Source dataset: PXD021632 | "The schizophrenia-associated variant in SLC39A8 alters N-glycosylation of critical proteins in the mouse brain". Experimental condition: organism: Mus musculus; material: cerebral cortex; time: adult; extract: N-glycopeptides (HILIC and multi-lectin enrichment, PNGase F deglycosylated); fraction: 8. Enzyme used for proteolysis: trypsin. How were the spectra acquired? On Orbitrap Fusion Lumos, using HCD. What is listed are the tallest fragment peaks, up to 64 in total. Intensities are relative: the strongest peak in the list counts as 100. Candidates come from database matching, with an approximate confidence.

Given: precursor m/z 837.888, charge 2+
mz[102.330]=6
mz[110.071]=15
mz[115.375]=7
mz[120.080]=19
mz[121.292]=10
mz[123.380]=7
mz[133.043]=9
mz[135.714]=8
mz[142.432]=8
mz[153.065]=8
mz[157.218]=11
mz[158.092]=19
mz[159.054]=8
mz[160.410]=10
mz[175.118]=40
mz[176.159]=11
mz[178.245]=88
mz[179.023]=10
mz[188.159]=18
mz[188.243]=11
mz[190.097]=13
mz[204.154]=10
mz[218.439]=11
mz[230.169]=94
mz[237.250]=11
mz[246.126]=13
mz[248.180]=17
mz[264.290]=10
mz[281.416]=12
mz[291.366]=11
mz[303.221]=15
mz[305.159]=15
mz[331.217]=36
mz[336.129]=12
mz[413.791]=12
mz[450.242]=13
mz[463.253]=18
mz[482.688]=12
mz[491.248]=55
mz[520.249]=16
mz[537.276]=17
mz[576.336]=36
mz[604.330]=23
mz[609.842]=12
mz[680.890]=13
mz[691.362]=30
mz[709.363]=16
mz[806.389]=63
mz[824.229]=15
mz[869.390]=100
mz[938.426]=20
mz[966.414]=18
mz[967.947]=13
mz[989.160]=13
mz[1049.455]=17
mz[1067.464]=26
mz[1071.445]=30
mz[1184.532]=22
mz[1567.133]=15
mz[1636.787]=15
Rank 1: [TMT6plex]-TC[Carbamidomethyl]LSN[Deamidated]C[Carbamidomethyl]TASQFR - 0.99
Modifications: a TMT 6/10/11-plex tag on the N-terminus, carbamidomethylation on C2, deamidation on N5 and carbamidomethylation on C6
Chemical formula: C65[13C]4H112N19[15N]O24S2
Theoretical neutral mass: 1673.7704 Da
Intensity explained: 62%
Cleavages seen: 10 of 11
Measured neutral mass: 1673.761 Da
Fragment ions: 120.080: immonium F; 133.043: immonium C(cam); 158.092: y1-NH3; 175.118: y1; 230.169: whole tag; 303.221: a1; 305.159: y2-NH3; 331.217: b1; 450.242: y3; 463.253: a2; 491.248: b2; 520.249: y4-NH3; 537.276: y4; 576.336: a3; 604.330: b3; 691.362: b4; 709.363: y6; 806.389: b5; 869.390: y7; 938.426: a6; 966.414: b6; 1049.455: b7-H2O; 1067.464: b7; 1071.445: y9; 1184.532: y10